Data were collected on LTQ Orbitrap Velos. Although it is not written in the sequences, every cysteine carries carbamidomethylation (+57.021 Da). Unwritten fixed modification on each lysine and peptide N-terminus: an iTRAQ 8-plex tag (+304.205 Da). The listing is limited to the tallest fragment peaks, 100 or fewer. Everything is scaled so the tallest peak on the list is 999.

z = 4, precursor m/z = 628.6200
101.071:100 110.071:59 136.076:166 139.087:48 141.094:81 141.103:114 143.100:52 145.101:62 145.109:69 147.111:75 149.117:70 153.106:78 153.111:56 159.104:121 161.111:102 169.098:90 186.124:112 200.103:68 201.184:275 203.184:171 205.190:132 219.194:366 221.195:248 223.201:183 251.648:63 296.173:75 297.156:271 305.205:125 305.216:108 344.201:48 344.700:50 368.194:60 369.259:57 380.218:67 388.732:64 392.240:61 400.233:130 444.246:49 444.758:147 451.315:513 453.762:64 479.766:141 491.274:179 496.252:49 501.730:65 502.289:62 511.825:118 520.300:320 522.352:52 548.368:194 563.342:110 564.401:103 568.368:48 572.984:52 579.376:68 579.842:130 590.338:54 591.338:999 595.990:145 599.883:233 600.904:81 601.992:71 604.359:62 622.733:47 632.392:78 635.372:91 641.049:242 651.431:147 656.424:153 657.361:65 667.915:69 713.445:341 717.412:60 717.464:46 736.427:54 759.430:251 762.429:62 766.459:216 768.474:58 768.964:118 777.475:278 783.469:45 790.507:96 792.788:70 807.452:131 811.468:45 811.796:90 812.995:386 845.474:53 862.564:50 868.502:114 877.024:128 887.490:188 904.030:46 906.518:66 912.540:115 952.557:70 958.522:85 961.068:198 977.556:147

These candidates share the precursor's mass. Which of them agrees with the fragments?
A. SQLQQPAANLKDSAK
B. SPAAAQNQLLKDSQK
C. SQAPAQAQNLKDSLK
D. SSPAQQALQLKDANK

Candidate C.

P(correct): 99%
Ions assigned: 451.315 (y1); 564.401 (y2); 651.431 (y3); 766.459 (y4); 599.883 (y5²⁺); 656.424 (y6²⁺); 713.445 (y7²⁺); 777.475 (y8²⁺); 812.995 (y9²⁺); 877.024 (y10²⁺); 912.540 (y11²⁺); 961.068 (y12²⁺); 641.049 (y12³⁺); 392.240 (b1); 520.300 (b2); 591.338 (b3); 759.430 (b5); 887.490 (b6); 958.522 (b7); 768.474 (y8-H2O²⁺); 768.964 (y8-NH3²⁺); 868.502 (y10-NH3²⁺); 904.030 (y11-NH3²⁺); 952.557 (y12-NH3²⁺); 502.289 (b2-H2O); 563.342 (a3); 141.103 (internal AP-CO); 169.098 (internal AP); 200.103 (internal QA); 297.156 (internal QAP); 368.194 (internal QAPA); 496.252 (internal PAQAQ); 635.372 (internal KDS); 101.071 (Imm-Q); 305.216 (tag ion)